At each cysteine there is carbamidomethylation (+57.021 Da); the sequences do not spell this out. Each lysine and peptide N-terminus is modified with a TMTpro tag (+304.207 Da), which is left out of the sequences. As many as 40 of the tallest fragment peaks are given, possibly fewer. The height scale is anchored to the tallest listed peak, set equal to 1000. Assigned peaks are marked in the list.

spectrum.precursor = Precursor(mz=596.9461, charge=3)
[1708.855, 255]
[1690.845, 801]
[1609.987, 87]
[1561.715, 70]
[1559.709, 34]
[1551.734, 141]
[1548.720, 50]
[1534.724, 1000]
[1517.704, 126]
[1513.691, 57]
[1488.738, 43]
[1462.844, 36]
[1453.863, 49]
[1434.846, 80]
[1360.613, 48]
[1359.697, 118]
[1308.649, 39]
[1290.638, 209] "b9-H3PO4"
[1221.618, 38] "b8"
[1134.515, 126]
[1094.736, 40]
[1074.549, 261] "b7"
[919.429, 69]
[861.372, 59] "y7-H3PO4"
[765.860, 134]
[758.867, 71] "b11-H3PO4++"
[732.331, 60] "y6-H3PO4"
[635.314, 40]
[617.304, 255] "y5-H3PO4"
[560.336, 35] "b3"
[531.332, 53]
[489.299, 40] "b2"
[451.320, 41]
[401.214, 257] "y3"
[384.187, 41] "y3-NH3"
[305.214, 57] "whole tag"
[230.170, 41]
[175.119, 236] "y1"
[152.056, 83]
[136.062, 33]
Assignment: PSANREDFS(ph)PER
Est. probability: 0.99
Theoretical neutral mass: 1787.8164 Da
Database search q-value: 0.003
Organism: Mus musculus
Order taken from the database: P1-S2, N4-D7, P10-E11

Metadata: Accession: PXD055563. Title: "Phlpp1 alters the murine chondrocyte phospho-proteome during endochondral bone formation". Sample organism: Mus musculus. Sample details: material: chondrocytes; extract: phosphopeptide enriched (Fe-NTA); fraction: 07. The digestion used trypsin. The mass spectrometer used for acquisition was Orbitrap Fusion Lumos.